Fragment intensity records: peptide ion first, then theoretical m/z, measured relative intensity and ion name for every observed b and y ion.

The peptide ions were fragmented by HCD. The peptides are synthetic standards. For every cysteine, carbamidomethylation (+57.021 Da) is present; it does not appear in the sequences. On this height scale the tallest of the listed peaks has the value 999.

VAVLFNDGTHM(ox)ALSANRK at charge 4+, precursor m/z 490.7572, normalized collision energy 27
147.113 10 y1
171.113 599 b2
270.181 180 b3
288.167 30 y5 2+
383.265 30 b4
401.208 30 y11 3+
417.257 20 y3
453.745 20 y8 2+
477.565 40 y13 3+
488.294 40 y4
522.274 60 y9 2+
526.588 370 y14 3+
564.283 330 y15 3+
572.798 20 y10 2+
575.326 180 y5
597.305 100 y16 3+
601.309 260 y11 2+
620.984 20 y17 3+
658.822 280 y12 2+
688.410 40 y6
715.844 769 y13 2+
759.447 30 y7
789.378 999 y14 2+
845.920 310 y15 2+
906.483 20 y8

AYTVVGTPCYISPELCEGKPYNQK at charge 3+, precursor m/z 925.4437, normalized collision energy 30
147.113 77 y1
235.108 519 b2
336.155 960 b3
389.214 384 y3
435.224 346 b4
649.330 999 y5
731.853 211 y12 2+
775.369 250 y13 2+
834.447 288 y7
913.443 115 y15 2+
963.489 230 y8
1041.985 807 y17 2+
1092.509 96 y18 2+
1112.508 384 b10
1121.019 250 y19 2+
1123.520 250 y9
1170.554 96 y20 2+
1225.592 115 b11
1236.604 115 y10
1462.699 557 y12
1549.732 423 y13

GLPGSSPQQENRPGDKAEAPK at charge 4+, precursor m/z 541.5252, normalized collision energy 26
171.113 30 b2
499.251 999 b6
555.617 50 y15 3+
584.627 20 y16 3+
591.815 20 y11 2+
613.638 20 y17 3+
632.645 50 y18 3+
656.336 50 y12 2+
664.996 360 y19 3+
720.365 80 y13 2+
832.921 30 y15 2+
948.464 10 y18 2+

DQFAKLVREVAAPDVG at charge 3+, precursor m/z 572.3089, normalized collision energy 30
175.108 110 y2
244.093 160 b2
387.187 40 y4
391.161 90 b3
462.198 30 b4
544.298 30 b9 2+
593.833 60 b10 2+
629.351 190 b11 2+
664.870 430 b12 2+
703.377 30 b6
713.396 60 b13 2+
770.910 999 b14 2+
802.446 10 b7
1257.695 20 b11
1328.732 20 b12

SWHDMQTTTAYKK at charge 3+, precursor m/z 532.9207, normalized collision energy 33
147.113 270 y1
255.158 40 y4 2+
263.606 50 b4 2+
274.119 240 b2
275.208 400 y2
305.682 140 y5 2+
329.126 50 b5 2+
356.205 90 y6 2+
393.155 160 b6 2+
406.729 40 y7 2+
411.178 250 b3
438.271 350 y3
443.679 70 b7 2+
509.308 559 y4
526.204 480 b4
593.792 40 y10 2+
610.356 999 y5
657.245 300 b5
662.322 460 y11 2+
711.404 549 y6
785.304 290 b6
812.451 420 y7
886.351 120 b7
940.510 20 y8
987.399 20 b8
1071.550 30 y9
1186.577 50 y10

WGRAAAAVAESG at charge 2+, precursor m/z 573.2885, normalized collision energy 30
163.071 659 y2
292.114 110 y3
342.682 130 b7 2+
363.151 60 y4
392.217 400 b8 2+
400.209 10 b3
427.735 330 b9 2+
462.219 20 y5
471.246 30 b4
492.257 140 b10 2+
535.773 60 b11 2+
542.283 60 b5
613.320 90 b6
684.358 599 b7
783.426 999 b8
854.463 829 b9
983.506 569 b10

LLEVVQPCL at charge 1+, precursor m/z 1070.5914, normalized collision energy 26
227.175 120 b2
292.133 140 y2
356.218 330 b3
389.185 999 y3
455.286 659 b4
517.244 330 y4
554.355 559 b5
616.312 40 y5
682.413 799 b6
715.381 40 y6
779.466 30 b7
939.497 30 b8

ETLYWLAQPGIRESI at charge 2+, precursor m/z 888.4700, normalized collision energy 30
231.098 60 b2
344.182 140 b3
504.278 110 y4
507.245 110 b4
674.383 50 y6
693.324 80 b5
771.436 999 y7
773.425 60 y13 2+
806.408 80 b6
877.445 40 b7
899.495 280 y8
970.532 559 y9
1083.616 380 y10
1269.695 340 y11
1432.758 100 y12
1545.842 40 y13

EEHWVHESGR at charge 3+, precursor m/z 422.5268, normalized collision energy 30
175.119 90 y1
232.140 70 y2
259.092 60 b2
293.141 649 y5 2+
319.172 569 y3
342.675 190 y6 2+
396.151 110 b3
409.683 50 b6 2+
435.714 360 y7 2+
448.215 999 y4
504.244 280 y8 2+
546.231 40 b9 2+
568.765 20 y9 2+
582.231 60 b4
585.274 400 y5
681.299 50 b5
684.342 220 y6
870.422 100 y7

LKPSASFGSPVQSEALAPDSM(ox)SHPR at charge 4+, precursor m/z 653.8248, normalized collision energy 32
175.119 20 y1
242.186 170 b2
272.172 250 y2
365.669 60 y6 2+
409.231 40 y3
423.182 30 y7 2+
438.235 20 b9 2+
471.709 999 y8 2+
486.761 40 b10 2+
496.263 70 y4
507.227 440 y9 2+
536.295 10 b11 2+
563.769 100 y10 2+
579.946 80 y16 3+
599.288 130 y11 2+
643.298 30 y5
663.809 60 y12 2+
707.325 120 y13 2+
730.330 150 y6
743.880 10 b15 2+
771.354 100 y14 2+
788.430 50 b8
820.888 30 y15 2+
845.357 70 y7
869.415 50 y16 2+
875.462 250 b9
941.442 20 y18 2+
941.981 20 b19 2+
942.410 749 y8
1013.447 230 y9
1071.583 120 b11
1126.531 50 y10
1197.568 30 y11
1199.642 20 b12